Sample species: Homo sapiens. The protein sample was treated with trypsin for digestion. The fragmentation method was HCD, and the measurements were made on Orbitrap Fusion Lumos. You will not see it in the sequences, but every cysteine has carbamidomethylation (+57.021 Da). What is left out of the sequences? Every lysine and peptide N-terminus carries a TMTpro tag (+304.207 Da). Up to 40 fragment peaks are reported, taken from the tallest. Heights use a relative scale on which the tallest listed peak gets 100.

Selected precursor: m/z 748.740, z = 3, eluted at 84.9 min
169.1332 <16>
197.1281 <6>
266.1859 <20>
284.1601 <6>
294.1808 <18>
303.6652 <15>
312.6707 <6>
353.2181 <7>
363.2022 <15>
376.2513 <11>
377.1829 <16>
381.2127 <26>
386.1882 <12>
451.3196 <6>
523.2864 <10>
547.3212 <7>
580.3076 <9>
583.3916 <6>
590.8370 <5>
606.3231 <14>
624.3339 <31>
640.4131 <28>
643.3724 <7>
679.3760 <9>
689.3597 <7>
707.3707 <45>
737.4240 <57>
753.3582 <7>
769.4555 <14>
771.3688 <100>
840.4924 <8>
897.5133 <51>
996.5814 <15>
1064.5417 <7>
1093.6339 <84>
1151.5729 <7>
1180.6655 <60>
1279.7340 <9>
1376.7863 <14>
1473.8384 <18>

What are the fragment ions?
{"583.3916": "y5", "640.4131": "y6", "769.4555": "y7", "840.4924": "y8", "897.5133": "y9", "996.5814": "y10", "1093.6339": "y11", "547.3212": "y11^2+", "1180.6655": "y12", "590.8370": "y12^2+", "1279.7340": "y13", "1376.7863": "y14", "1473.8384": "y15", "737.4240": "y15^2+", "376.2513": "b1", "523.2864": "b2", "624.3339": "b3", "771.3688": "b4", "1064.5417": "b7", "1151.5729": "b8", "606.3231": "b3-18", "707.3707": "b4-64", "753.3582": "b4-18", "169.1332": "internal PV-28", "197.1281": "internal PV", "284.1601": "internal PVS", "294.1808": "internal PPV", "353.2181": "internal GPVV", "381.2127": "internal PPVS"}

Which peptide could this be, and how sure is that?
1. AM(ox)TM(ox)PPVSPVGAEGPVVLR: 0.99

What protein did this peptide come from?
Spectrin beta chain, non-erythrocytic 2 (SPTBN2, O15020), residues 2352 to 2370.